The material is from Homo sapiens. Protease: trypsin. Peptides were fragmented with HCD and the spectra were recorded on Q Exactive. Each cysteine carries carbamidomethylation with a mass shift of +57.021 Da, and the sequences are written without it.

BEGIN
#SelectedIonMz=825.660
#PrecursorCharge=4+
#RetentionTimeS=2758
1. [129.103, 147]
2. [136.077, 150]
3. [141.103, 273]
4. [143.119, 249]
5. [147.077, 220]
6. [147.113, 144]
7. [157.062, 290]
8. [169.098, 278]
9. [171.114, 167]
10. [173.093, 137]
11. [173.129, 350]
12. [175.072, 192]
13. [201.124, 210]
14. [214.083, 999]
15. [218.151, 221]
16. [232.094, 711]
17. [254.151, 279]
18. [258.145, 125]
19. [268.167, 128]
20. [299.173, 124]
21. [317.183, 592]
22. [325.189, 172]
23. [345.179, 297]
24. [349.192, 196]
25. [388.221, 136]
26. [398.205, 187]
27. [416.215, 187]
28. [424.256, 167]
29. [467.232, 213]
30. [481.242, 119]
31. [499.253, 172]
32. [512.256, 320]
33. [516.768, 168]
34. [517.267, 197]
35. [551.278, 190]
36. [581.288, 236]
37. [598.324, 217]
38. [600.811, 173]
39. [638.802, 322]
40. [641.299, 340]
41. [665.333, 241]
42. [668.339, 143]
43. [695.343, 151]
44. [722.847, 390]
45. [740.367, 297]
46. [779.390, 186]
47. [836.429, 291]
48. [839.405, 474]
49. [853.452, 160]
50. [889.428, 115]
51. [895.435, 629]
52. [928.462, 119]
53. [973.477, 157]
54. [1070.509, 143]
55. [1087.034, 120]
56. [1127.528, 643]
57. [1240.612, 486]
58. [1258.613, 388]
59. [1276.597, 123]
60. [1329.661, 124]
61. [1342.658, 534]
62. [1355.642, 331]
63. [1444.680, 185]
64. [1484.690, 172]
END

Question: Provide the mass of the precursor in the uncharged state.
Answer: It comes to 3298.611 Da, via (m/z − 1.00728) × 4.

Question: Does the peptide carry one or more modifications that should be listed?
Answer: None.

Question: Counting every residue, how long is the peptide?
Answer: The peptide has 32 residues.

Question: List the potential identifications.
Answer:
  SSGLATVPAPGLERDHGAVEDLGGCLVEYMAK (prob. 99%)

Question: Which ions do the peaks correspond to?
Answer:
147.113	y1+
218.151	y2+
349.192	y3+
512.256	y4+
641.299	y5+
740.367	y6+
853.452	y7+
1070.509	y9+
1127.528	y10+
1240.612	y11+
1355.642	y12+
1484.690	y13+
1258.613	y23++
839.405	y23+++
1342.658	y25++
895.435	y25+++
928.462	y26+++
175.072	b2+
232.094	b3+
345.179	b4+
416.215	b5+
517.267	b6+
129.103	y1-H2O+
201.124	y2-NH3+
836.429	y7-NH3+
157.062	b2-H2O+
214.083	b3-H2O+
398.205	b5-H2O+
499.253	b6-H2O+
598.324	b7-H2O+
147.077	a2+
317.183	a4+
388.221	a5+
141.103	int. PA-CO
143.119	int. GL-CO
169.098	int. PA
171.114	int. GL
173.093	int. AT
258.145	int. SGL
268.167	int. VPA
668.339	int. PGLERD
136.077	imm Y

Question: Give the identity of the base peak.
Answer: The peak at m/z 214.083 belongs to b3-H2O+, i.e. the first 3 residues (SSG), charge 1+ after loss of water.

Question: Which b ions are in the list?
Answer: b2, b3, b4, b5 and b6.

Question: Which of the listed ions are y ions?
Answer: y1, y2, y3, y4, y5, y6, y7, y9, y10, y11, y12, y13, y23, y25 and y26.

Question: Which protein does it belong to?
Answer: Phakinin (BFSP2, Q13515), residues 90 to 121.